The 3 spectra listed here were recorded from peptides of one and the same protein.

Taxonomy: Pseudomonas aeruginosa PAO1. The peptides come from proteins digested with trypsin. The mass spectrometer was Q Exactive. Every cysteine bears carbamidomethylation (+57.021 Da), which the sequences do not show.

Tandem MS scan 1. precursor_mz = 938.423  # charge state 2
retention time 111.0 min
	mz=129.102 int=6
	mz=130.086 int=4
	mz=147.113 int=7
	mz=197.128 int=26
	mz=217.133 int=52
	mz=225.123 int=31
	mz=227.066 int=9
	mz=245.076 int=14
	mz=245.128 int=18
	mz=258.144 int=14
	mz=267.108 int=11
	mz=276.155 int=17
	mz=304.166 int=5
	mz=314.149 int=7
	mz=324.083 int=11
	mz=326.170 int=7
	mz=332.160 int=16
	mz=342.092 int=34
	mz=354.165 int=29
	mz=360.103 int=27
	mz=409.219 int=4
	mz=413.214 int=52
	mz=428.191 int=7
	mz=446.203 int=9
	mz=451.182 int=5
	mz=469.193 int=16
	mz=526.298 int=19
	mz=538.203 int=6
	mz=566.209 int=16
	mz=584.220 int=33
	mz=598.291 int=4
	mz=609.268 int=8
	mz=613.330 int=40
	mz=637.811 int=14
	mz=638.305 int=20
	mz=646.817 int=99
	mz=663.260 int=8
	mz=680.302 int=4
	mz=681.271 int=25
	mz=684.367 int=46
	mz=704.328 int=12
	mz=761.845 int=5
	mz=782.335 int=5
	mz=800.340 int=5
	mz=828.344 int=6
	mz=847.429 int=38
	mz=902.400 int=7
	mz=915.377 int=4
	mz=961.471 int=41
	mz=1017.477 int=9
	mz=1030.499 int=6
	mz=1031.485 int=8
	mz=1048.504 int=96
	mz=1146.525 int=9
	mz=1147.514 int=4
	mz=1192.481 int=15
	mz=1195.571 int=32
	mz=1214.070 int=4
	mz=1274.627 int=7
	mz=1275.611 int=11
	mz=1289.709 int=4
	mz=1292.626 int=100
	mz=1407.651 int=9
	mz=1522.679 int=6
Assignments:
y1: 147.113
y2: 276.155
y3: 413.214
y4: 526.298
y5: 613.330
y6: 684.367
y7: 847.429
y8: 961.471
y9: 1048.504
y10: 1195.571
y10^2: 598.291
y11: 1292.626
y11^2: 646.817
y12: 1407.651
y12^2: 704.328
y13: 1522.679
y13^2: 761.845
b2: 225.123
b3: 354.165
b4: 469.193
b5: 584.220
b6: 681.271
b7: 828.344
b8: 915.377
b10: 1192.481
y1-H2O: 129.102
y1-NH3: 130.086
y2-H2O: 258.144
y9-H2O: 1030.499
y9-NH3: 1031.485
y11-H2O^2: 637.811
y11-NH3^2: 638.305
b4-H2O: 451.182
b5-H2O: 566.209
b6-H2O: 663.260
a2: 197.128
a3: 326.170
a7: 800.340
internal PF-CO: 217.133
internal ED-H2O: 227.066
internal ED: 245.076
internal PF: 245.128
internal HE: 267.108
internal PFS-H2O: 314.149
internal PFS: 332.160
internal EDD-H2O: 342.092
internal EDD: 360.103
internal ASLH: 409.219
internal PFSN: 446.203
internal PFSNY: 609.268
internal PFSNYA: 680.302
Call: [-17.0265]-QLEDDPFSNYASLHEK (0.99)

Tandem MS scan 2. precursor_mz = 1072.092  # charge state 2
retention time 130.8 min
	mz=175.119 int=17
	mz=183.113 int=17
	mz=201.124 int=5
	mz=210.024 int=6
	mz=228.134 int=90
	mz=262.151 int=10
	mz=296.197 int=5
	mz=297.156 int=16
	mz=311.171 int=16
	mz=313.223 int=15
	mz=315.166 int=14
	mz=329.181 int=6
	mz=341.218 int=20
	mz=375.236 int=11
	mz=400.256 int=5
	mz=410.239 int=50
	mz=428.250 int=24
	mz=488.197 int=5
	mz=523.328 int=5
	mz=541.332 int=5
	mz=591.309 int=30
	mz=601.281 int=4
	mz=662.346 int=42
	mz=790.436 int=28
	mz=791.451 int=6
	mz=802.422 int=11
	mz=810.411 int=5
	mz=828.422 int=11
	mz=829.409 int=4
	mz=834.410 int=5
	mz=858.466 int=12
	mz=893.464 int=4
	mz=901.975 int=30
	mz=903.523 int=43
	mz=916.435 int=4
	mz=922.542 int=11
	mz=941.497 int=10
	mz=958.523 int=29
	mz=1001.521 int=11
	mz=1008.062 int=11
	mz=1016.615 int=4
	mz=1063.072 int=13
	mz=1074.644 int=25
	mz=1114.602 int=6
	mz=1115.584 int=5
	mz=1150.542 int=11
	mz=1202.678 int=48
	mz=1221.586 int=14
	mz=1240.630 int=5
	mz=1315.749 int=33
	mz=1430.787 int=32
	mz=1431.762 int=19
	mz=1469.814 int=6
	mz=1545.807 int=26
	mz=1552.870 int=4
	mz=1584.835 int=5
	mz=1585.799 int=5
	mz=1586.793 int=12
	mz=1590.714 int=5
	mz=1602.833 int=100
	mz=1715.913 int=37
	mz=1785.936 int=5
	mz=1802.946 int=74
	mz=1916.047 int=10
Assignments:
y1: 175.119
y2: 262.151
y3: 375.236
y5: 591.309
y6: 662.346
y7: 790.436
y8: 903.523
y9: 1016.615
y11: 1202.678
y12: 1315.749
y13: 1430.787
y14: 1545.807
y15: 1602.833
y16: 1715.913
y16^2: 858.466
y17: 1802.946
y17^2: 901.975
y18: 1916.047
y18^2: 958.523
y19^2: 1008.062
b3: 228.134
b4: 341.218
b5: 428.250
b6: 541.332
b9: 828.422
b10: 941.497
b13: 1240.630
b16: 1552.870
y15-H2O: 1584.835
y15-NH3: 1585.799
y17-NH3: 1785.936
y17-NH3^2: 893.464
b5-H2O: 410.239
b6-H2O: 523.328
b9-H2O: 810.411
a4: 313.223
a5: 400.256
prec-H2O^2: 1063.072
internal IS-H2O: 183.113
internal IS: 201.124
Call: GAVISLGDDIEGILKASEISR (0.90)

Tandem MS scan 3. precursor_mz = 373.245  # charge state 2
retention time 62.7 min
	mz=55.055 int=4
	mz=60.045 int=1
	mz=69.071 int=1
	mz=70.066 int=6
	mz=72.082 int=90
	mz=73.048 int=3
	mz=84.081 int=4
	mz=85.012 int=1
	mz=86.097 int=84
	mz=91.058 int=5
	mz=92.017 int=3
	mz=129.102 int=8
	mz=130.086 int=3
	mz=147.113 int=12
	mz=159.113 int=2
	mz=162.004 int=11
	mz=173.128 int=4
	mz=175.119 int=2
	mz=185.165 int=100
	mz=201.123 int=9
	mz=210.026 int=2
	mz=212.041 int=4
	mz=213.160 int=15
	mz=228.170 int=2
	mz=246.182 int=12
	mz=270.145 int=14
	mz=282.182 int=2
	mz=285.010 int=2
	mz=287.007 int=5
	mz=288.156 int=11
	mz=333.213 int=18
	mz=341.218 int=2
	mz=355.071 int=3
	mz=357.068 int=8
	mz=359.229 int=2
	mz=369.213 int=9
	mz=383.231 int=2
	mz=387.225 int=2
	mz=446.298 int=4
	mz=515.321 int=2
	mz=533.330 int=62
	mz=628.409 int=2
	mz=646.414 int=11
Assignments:
y1: 147.113
y2: 246.182
y3: 333.213
y4: 446.298
y5: 533.330
y6: 646.414
b2: 213.160
y1-H2O: 129.102
y1-NH3: 130.086
y2-H2O: 228.170
y5-H2O: 515.321
y6-H2O: 628.409
b3-H2O: 282.182
a2: 185.165
internal IS-CO: 173.128
internal IS: 201.123
internal SLS-H2O: 270.145
internal SLS: 288.156
internal SLSV: 387.225
Imm-S: 60.045
Imm-V: 72.082
Imm-K-NH3: 84.081
Imm-L/I: 86.097
Call: VISLSVK (0.99)

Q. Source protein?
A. Small ribosomal subunit protein bS1 (rpsA, Q9HZ71).

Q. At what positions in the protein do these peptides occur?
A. QLEDDPFSNYASLHEK (435-450), GAVISLGDDIEGILKASEISR (465-485), VISLSVK (514-520).

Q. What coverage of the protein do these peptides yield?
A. covered=44; length=559 residues; coverage=8%